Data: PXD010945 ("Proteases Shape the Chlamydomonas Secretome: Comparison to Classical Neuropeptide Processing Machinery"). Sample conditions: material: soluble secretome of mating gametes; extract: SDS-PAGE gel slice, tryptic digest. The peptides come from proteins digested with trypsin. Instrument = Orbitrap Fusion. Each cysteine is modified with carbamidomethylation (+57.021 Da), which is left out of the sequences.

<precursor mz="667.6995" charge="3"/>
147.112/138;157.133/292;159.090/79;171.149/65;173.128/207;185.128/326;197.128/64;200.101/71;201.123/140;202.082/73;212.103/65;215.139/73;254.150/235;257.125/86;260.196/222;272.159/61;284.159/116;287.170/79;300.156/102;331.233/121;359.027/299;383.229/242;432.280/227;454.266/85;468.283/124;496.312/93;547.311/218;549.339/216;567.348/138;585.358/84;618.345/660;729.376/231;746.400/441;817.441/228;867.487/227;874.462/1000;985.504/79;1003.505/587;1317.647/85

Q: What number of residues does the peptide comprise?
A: It has 21 residues.

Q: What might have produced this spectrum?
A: LASLTVVGSGLEGAQADTAIK
Conf.: 0.99

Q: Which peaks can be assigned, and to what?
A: y9 (874.462), y6 (618.345), y10 (1003.505), y7 (746.400), b2 (185.128), a2 (157.133), b3-H2O (254.150), y7-NH3 (729.376), y8 (817.441), y4 (432.280), b10-H2O (867.487), y2 (260.196), y5 (547.311), internal SL-CO (173.128), internal SL (201.123), y1 (147.112), b6-H2O (567.348), b5-H2O (468.283), y3 (331.233), internal GLE (300.156), internal GAQ (257.125), y14 (1317.647), b6 (585.358), y10-H2O (985.504), internal GSG (202.082), internal LT (215.139), internal AQ (200.101), internal LT-H2O (197.128), b3 (272.159)